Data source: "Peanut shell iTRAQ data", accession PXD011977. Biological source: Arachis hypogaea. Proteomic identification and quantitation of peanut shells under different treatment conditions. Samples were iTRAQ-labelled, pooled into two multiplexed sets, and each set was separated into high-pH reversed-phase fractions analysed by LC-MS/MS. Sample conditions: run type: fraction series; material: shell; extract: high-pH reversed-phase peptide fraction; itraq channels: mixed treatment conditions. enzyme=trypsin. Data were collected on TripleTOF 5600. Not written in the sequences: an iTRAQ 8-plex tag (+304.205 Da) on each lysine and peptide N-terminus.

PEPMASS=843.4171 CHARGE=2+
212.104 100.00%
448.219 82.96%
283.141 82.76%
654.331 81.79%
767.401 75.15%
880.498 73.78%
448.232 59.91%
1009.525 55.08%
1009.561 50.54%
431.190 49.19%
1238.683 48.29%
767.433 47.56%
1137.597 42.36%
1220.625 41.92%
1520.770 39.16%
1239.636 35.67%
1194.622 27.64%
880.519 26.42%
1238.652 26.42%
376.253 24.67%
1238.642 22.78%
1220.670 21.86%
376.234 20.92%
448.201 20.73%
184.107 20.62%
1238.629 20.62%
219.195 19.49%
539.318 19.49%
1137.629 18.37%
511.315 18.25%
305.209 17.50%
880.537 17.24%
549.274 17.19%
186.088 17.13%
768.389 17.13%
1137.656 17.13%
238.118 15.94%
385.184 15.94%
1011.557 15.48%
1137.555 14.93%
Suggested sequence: AYDLLEQTPNAF
Est. probability: 0.99
Other candidates: none found
Molecular formula: C70[13C]7H116N17[15N]O24
Calculated monoisotopic mass: 1684.8615 Da
Error: -24.8 ppm
Cleavages seen: 9 of 11
Cleavage: one end was not made by the enzyme
Ion assignments:
mz,ion
283.141,int. PNA
376.253,b1
431.190,y4-NH3
448.219,y4
511.315,a2
539.318,b2
549.274,y5
654.331,b3
767.433,b4
880.519,b5
1009.561,b6
1137.597,b7
1220.625,b8-H2O
1238.652,b8
1520.770,b11